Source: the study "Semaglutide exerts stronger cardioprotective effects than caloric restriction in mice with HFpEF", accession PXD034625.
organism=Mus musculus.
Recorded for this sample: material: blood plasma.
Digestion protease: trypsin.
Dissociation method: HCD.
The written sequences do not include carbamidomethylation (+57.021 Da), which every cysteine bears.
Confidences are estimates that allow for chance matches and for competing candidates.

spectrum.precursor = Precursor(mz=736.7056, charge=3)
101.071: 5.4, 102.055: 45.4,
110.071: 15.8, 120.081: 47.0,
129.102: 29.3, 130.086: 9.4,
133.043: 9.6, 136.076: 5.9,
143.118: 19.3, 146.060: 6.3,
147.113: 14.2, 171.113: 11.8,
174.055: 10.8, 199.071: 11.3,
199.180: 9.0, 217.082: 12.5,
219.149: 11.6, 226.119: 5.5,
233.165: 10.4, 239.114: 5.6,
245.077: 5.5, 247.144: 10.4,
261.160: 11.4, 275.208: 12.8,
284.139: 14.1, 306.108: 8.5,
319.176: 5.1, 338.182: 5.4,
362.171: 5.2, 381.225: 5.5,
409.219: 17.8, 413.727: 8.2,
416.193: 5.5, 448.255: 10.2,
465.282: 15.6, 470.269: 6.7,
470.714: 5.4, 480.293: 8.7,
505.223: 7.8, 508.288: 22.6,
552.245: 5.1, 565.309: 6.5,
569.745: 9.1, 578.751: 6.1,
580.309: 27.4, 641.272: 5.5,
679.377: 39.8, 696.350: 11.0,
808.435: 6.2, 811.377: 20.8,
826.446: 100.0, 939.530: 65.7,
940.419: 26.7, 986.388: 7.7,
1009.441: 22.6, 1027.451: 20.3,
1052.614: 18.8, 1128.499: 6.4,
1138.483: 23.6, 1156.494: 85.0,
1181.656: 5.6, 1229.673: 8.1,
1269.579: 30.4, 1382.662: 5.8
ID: AVTHVGMDESEIIFVDW(kyn)KK - about even
Measured neutral mass: 2207.095 Da
Identified fragments: 102.055 [imm. E] | 110.071 [imm. H] | 120.081 [imm. F] | 129.102 [y1-H2O+] | 130.086 [y1-NH3+] | 143.118 [a2+] | 147.113 [y1+] | 171.113 [b2+] | 199.071 [int. ES-H2O] | 217.082 [int. ES] | 219.149 [int. FV-CO] | 233.165 [int. IF-CO] | 239.114 [int. TH] | 245.077 [int. DE] | 247.144 [int. FV] | 261.160 [int. IF] | 275.208 [y2+] | 306.108 [int. DW(kyn)] | 319.176 [int. W(kyn)K] | 338.182 [int. VTH] | 362.171 [int. FVD] | 381.225 [a4+] | 409.219 [b4+] | 413.727 [y6++] | 448.255 [y3-NH3+] | 465.282 [y3+] | 470.269 [y7++] | 470.714 [b9++] | 480.293 [a5+] | 505.223 [b10-H2O++] | 508.288 [b5+] | 552.245 [int. FVDW(kyn)] | 565.309 [b6+] | 569.745 [b11-H2O++] | 578.751 [b11++] | 580.309 [y4+] | 679.377 [y5+] | 696.350 [b7+] | 808.435 [y6-H2O+] | 811.377 [b8+] | 826.446 [y6+] | 939.530 [y7+] | 940.419 [b9+] | 1009.441 [b10-H2O+] | 1027.451 [b10+] | 1052.614 [y8+] | 1128.499 [a11+] | 1138.483 [b11-H2O+] | 1156.494 [b11+] | 1181.656 [y9+] | 1269.579 [b12+] | 1382.662 [b13+]